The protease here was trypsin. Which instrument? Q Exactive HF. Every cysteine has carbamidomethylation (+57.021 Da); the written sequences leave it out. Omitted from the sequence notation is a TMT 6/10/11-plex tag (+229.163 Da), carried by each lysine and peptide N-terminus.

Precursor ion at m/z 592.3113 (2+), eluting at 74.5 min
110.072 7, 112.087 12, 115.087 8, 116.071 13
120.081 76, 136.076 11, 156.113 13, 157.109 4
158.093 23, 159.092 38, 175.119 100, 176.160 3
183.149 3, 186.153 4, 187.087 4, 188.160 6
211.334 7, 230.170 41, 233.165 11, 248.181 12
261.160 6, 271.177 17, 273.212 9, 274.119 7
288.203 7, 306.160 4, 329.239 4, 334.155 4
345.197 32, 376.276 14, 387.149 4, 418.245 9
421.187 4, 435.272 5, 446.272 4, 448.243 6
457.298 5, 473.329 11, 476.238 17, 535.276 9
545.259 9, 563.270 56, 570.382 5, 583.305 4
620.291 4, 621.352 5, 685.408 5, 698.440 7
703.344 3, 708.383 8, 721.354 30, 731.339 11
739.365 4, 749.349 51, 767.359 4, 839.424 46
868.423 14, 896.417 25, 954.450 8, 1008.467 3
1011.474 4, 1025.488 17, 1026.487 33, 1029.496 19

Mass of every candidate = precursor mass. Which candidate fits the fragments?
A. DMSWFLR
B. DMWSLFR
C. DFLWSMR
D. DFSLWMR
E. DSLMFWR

Option A: DMSWFLR. Ion matches (b and y): 11 for A, 7 for B, 4 for C, 4 for D and 3 for E.

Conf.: 0.99
Fragment assignments:
ion	m/z
imm. R-NH3	112.09
imm. F	120.08
y(1)-H2O	157.11
y(1)-NH3	158.09
imm. W	159.09
y(1)	175.12
cleaved tag	230.17
FL-CO internal	233.17
FL internal	261.16
y(2)-NH3	271.18
SW internal	274.12
y(2)	288.20
WF-CO internal	306.16
WF internal	334.16
b(1)	345.20
y(3)-NH3	418.25
SWF internal	421.19
y(3)	435.27
a(2)	448.24
b(2)	476.24
a(3)	535.28
b(3)-H2O	545.26
b(3)	563.27
p-H2O(2+)	583.31
y(4)	621.35
y(5)	708.38
a(4)	721.35
b(4)-H2O	731.34
b(4)	749.35
y(6)	839.42
a(5)	868.42
b(5)	896.42